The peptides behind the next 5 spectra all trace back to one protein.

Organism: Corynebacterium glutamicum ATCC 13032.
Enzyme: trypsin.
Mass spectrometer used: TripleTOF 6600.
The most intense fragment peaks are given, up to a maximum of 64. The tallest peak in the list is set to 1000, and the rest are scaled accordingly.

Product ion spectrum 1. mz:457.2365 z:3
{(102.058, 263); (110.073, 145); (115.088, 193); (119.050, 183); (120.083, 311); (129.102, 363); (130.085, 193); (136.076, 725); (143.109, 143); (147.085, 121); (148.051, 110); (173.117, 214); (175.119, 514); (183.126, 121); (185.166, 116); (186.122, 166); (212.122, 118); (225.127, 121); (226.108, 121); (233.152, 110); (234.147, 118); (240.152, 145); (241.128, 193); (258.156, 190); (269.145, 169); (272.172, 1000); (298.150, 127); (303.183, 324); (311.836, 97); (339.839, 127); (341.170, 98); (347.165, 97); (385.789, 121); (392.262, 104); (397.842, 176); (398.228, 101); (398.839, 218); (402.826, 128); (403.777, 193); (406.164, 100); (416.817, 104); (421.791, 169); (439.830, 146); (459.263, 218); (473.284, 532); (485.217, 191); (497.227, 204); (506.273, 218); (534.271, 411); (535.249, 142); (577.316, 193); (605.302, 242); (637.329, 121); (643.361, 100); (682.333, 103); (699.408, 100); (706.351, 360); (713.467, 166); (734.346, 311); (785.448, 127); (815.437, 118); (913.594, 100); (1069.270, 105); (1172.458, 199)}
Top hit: TRFEAEYGIQR (90%)
Fragment matches:
F immonium: 120.083
Y immonium: 136.076
y1: 175.119
b2-NH3: 241.128
b2: 258.156
y4: 473.284
a4: 506.273
b4: 534.271
b5: 605.302
a6: 706.351
b6: 734.346

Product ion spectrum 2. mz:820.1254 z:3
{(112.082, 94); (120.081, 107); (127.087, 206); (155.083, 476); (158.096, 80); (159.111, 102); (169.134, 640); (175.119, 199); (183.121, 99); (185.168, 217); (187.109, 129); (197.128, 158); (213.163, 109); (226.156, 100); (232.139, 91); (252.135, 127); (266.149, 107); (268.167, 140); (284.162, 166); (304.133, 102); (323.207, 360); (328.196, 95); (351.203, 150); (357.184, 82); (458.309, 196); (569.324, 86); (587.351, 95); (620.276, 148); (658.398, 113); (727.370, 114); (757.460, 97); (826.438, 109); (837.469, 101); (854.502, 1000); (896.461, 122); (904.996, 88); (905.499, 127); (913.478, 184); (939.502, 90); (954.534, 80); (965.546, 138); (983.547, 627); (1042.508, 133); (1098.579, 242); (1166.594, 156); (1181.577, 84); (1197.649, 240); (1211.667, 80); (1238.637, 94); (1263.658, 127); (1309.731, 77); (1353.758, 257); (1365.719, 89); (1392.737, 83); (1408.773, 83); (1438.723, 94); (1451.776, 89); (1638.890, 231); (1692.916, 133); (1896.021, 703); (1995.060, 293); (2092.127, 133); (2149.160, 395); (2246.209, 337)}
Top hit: VIPGPVSVAGIDRVDEPVAELLGR (99%)
Fragment matches:
internal PG-CO: 127.087
internal PG: 155.083
internal VS-CO: 159.111
internal PV-CO: 169.134
y1: 175.119
a2: 185.168
internal VS: 187.109
internal PV: 197.128
b2: 213.163
y2: 232.139
internal PGP: 252.135
internal PVS-H2O: 266.149
internal IPG: 268.167
internal PVS: 284.162
y3-NH3: 328.196
internal PGPV: 351.203
y4: 458.309
y5: 587.351
y6: 658.398
y7: 757.460
y8-NH3: 837.469
y8: 854.502
y17++: 904.996
y17++ isotope: 905.499
y18-H2O++: 939.502
y9-H2O: 965.546
y9: 983.547
y10: 1098.579
y11: 1197.649
y12: 1353.758
y13-NH3: 1451.776
y15: 1638.890
y16-NH3: 1692.916
y18: 1896.021
y19: 1995.060
y20: 2092.127
y21: 2149.160
y22: 2246.209

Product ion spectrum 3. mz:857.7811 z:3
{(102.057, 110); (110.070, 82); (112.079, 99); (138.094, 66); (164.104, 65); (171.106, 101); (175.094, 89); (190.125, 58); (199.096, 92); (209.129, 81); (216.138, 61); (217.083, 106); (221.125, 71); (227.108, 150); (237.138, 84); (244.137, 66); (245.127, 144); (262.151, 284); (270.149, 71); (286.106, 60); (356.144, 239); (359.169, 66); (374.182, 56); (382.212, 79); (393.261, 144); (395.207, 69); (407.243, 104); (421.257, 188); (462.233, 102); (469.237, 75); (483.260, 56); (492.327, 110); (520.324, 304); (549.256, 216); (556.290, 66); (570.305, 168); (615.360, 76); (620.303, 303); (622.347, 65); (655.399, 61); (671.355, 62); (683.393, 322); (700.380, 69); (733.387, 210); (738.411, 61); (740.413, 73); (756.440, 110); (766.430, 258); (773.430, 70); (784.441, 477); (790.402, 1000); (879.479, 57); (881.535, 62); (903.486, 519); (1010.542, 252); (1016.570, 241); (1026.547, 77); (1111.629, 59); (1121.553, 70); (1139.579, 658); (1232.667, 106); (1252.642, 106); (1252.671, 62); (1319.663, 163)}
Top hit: LGIHVYTPEEISSELLGLASAESR (99%)
Fragment matches:
E immonium: 102.057
H immonium: 110.070
internal SE: 217.083
y2-H2O: 244.137
y2-NH3: 245.127
y2: 262.151
internal PEE: 356.144
a4: 393.261
internal GIHV: 407.243
b4: 421.257
y4: 462.233
a5: 492.327
b5: 520.324
y5: 549.256
y6: 620.303
a6: 655.399
b6: 683.393
y7: 733.387
a7: 756.440
b7-H2O: 766.430
b7: 784.441
y8: 790.402
y9: 903.486
b9: 1010.542
y10: 1016.570
b10-H2O: 1121.553
b10: 1139.579
y12: 1232.667
b11: 1252.671
y13: 1319.663

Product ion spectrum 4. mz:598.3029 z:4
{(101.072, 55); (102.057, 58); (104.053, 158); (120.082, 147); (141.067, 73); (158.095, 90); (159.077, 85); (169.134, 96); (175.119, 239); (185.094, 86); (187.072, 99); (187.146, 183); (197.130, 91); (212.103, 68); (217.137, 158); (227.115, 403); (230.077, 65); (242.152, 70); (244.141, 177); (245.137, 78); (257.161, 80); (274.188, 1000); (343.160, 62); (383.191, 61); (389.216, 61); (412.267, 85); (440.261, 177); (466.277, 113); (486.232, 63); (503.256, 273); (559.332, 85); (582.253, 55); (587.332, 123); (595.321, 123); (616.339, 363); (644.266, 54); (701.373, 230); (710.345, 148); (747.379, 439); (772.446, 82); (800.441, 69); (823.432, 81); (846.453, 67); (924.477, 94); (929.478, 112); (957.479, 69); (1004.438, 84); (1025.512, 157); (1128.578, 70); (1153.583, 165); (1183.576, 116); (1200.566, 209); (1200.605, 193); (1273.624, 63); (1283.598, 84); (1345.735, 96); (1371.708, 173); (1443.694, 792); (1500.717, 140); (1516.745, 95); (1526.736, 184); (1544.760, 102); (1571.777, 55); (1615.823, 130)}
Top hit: SRPVFNVERDQDTVMLNDVR (99%)
Fragment matches:
Q immonium: 101.072
E immonium: 102.057
M immonium: 104.053
F immonium: 120.082
y1-NH3: 158.095
internal PV-CO: 169.134
y1: 175.119
internal PV: 197.130
b2-NH3: 227.115
internal ND: 230.077
b2: 244.141
y2-NH3: 257.161
y2: 274.188
internal NVE: 343.160
y3: 389.216
a4: 412.267
b4: 440.261
y4-NH3: 486.232
y4: 503.256
a5: 559.332
b5: 587.332
y5: 616.339
b6: 701.373
y6: 747.379
a7: 772.446
b7: 800.441
y7: 846.453
b8: 929.478
y17++: 1025.512
b10-NH3: 1183.576
b10: 1200.605
b12: 1443.694
a13: 1516.745
b13-H2O: 1526.736
b13: 1544.760

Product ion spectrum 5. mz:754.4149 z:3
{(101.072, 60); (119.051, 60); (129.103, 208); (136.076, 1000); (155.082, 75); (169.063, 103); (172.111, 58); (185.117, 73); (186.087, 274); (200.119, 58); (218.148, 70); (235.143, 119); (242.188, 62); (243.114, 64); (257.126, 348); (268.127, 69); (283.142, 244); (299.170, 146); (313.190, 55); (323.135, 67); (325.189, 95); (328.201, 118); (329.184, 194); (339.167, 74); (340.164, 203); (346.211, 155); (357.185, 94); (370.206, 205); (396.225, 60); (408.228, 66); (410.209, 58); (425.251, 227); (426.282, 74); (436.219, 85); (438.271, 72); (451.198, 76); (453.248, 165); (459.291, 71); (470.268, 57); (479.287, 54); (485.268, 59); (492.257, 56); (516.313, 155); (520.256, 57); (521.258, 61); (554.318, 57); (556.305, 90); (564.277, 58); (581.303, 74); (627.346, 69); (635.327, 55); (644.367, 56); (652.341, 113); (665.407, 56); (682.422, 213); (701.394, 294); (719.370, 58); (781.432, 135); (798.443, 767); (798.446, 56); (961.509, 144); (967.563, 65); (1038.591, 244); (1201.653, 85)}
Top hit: GQALLKAPSTAYVYPGQGIQAK (99%)
Fragment matches:
y1-H2O: 129.103
Y immonium: 136.076
internal PG: 155.082
b2-NH3: 169.063
b2: 186.087
y2: 218.148
internal LK: 242.188
b3: 257.126
internal QGI: 299.170
y3-NH3: 329.184
y3: 346.211
b4: 370.206
b9-NH3++: 425.251
y4: 459.291
y5: 516.313
internal PGQGIQ: 581.303
y6-NH3: 627.346
y6: 644.367
b7-NH3: 665.407
b7: 682.422
y7: 701.394
y8: 798.446
y9: 961.509
b10: 967.563
b11: 1038.591
b12: 1201.653

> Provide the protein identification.
3-oxoacyl-(Acyl-carrier-protein) synthase (Cgl0836, Q8NS46).